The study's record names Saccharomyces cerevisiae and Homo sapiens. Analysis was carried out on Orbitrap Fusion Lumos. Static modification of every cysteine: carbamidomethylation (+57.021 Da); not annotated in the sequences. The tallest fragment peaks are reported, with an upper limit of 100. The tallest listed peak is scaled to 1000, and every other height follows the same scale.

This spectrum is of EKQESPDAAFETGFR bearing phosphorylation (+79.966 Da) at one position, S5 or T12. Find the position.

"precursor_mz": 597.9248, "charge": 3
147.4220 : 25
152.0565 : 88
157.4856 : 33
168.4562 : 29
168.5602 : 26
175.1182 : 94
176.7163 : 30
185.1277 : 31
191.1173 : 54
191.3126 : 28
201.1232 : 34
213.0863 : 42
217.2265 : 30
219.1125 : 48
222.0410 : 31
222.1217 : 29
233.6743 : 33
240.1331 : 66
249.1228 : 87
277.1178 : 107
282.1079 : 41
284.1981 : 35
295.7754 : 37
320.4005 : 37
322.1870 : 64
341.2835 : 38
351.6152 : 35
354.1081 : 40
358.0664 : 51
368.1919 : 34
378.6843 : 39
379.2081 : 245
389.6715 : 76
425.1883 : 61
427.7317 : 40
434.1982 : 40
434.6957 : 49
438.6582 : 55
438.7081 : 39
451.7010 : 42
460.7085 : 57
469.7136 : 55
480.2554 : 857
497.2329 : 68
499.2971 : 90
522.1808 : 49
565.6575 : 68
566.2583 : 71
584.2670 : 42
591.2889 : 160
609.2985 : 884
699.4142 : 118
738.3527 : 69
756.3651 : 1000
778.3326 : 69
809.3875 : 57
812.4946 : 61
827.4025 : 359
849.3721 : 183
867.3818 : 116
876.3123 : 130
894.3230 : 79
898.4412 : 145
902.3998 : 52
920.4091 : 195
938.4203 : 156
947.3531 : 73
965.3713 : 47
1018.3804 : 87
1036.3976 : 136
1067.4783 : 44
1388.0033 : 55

Supporting ion data: y4 at 480.2554, y5 at 609.2985 and y6 at 756.3651. Fit: S5, not T12. Modified at S5: EKQES[Phospho]PDAAFETGFR.

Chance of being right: 99%
What each peak is: y1 175.12, y2 322.19, y3 379.21, y4 480.26, y5 609.30, y6 756.37, y6^2 378.68, y7 827.40, y8 898.44, b7 894.32, b9 1036.40, y5-18 591.29, y6-18 738.35, y7-18 809.39, b2-18 240.13, b3-18 368.19, b4-18 497.23, b4-18^2 249.12, b5-98 584.27, b7-18 876.31, b7-18^2 438.66, b8-98 867.38, b8-18 947.35, b8-98^2 434.20, b9-98 938.42, b9-18 1018.38, b9-98^2 469.71, int AF-28 191.12, int PD 213.09, int AF 219.11, int FE 277.12